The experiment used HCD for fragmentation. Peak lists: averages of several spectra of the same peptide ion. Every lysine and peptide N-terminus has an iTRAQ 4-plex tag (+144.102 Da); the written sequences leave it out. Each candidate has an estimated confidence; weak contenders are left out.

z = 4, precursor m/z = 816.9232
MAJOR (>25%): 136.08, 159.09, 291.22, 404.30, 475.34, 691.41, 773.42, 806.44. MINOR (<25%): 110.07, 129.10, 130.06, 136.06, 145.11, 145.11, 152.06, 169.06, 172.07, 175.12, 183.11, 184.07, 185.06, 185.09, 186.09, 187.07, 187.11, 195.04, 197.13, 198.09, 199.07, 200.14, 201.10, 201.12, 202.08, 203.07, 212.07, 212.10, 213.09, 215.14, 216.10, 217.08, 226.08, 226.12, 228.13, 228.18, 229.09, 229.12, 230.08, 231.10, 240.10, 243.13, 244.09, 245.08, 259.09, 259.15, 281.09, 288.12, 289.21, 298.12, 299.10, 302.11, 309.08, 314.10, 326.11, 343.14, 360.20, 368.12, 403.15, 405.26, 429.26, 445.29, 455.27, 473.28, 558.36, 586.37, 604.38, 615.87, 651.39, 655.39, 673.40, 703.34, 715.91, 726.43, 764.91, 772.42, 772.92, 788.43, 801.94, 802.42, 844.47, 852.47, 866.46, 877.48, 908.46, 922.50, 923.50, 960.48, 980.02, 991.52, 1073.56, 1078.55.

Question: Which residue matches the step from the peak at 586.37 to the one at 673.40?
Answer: gap=87.03; residue=serine (S); residue mass=87.03

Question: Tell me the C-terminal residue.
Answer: K (lysine).

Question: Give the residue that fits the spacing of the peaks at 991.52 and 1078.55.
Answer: Difference 87.03, in line with serine (S) (residue mass 87.03).

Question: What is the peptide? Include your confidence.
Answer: NTILSAVKDAEDWLNNNSNADSEALK
Conf.: confident

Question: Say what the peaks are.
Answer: 291.22: y1, 404.30: y2, 475.34: y3, 604.38: y4, 691.41: y5, 806.44: y6, 877.48: y7, 991.52: y8, 1078.55: y9, 259.15: b1, 360.20: b2, 473.28: b3, 586.37: b4, 673.40: b5, 558.36: b8^2+, 615.87: b9^2+, 651.39: b10^2+, 715.91: b11^2+, 773.42: b12^2+, 866.46: b13^2+, 980.02: b15^2+, 788.43: y6-H2O, 455.27: b3-H2O, 655.39: b5-H2O, 726.43: b6-H2O, 764.91: b12-NH3^2+, 445.29: a3, 183.11: int LS-H2O, 184.07: int NS-H2O, 185.06: int DS-H2O, 186.09: int NA, 187.07: int DA, 197.13: int TI-H2O, 199.07: int SE-H2O, 200.14: int LN-CO, 201.10: int NN-CO, 201.12: int LS, 202.08: int NS, 203.07: int DS, 215.14: int TI, 217.08: int SE, 228.13: int LN, 229.09: int NN, 245.08: int ED, 288.12: int SEA, 302.11: int DW, 343.14: int NNN, 403.15: int ADSE, 159.09: Imm-W, 145.11: whole tag

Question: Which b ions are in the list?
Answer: b1, b2, b3, b4, b5, b8, b9, b10, b11, b12, b13 and b15.

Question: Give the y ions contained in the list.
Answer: y1, y2, y3, y4, y5, y6, y7, y8 and y9.